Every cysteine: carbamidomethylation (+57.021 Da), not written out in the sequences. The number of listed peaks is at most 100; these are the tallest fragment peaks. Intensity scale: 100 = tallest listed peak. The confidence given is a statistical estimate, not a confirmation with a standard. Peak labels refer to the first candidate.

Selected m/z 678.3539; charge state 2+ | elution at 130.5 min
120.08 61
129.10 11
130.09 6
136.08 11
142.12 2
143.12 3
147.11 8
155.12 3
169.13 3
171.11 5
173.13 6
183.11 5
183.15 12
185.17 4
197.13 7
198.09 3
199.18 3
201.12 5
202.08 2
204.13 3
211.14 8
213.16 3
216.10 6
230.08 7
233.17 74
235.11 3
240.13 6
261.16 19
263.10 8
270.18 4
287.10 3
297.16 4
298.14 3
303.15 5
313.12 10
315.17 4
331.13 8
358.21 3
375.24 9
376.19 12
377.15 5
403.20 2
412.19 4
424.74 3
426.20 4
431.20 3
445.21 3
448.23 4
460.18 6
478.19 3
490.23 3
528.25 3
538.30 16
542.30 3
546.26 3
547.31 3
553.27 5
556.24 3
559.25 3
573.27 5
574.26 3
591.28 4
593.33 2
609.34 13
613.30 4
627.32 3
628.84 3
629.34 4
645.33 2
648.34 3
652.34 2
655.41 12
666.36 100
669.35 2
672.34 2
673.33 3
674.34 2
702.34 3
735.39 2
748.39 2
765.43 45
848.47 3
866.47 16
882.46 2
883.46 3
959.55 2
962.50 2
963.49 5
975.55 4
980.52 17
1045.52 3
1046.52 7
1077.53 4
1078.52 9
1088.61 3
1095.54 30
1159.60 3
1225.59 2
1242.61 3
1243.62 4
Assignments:
120.08	immonium F
136.08	immonium Y
198.09	internal NT-H2O
201.12	y2-H2O
202.08	internal DN-CO
216.10	internal NT
230.08	internal DN
233.17	a2
235.11	internal AY
261.16	b2
263.10	internal FD
297.16	internal NTV-H2O
313.12	internal DNT-H2O
315.17	internal NTV
331.13	internal DNT
375.24	y3
376.19	b3
377.15	internal FDN
424.74	y8-H2O(2+)
448.23	internal GAYR
478.19	internal FDNT
490.23	b4
538.30	y4
573.27	b5-H2O
591.28	b5
609.34	y5
613.30	y11-NH3(2+)
648.34	y6-H2O
666.36	y6
669.35	precursor-H2O(2+)
672.34	b6-H2O
748.39	y7-NH3
765.43	y7
848.47	y8-H2O
866.47	y8
962.50	y9-H2O
963.49	y9-NH3
980.52	y9
1077.53	y10-H2O
1078.52	y10-NH3
1095.54	y10
1225.59	y11-NH3
1242.61	y11
1243.62	y11 M+1
Sequence: LFDNTVGAYRSL (confident)
Modifications: none; Formula: C61H94N16O19; Monoisotopic mass: 1354.6881 Da; Explained intensity: 71%; Cleavages seen: 9 of 11; From protein: Transmembrane protein 223 (TMEM223, A0PJW6); Order not fixed by the main ion series: R10-L12

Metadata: The analysed material came from Homo sapiens. Conditions of this sample: method: Q Exactive, LC-MS/MS. Note that fragmentation was by HCD.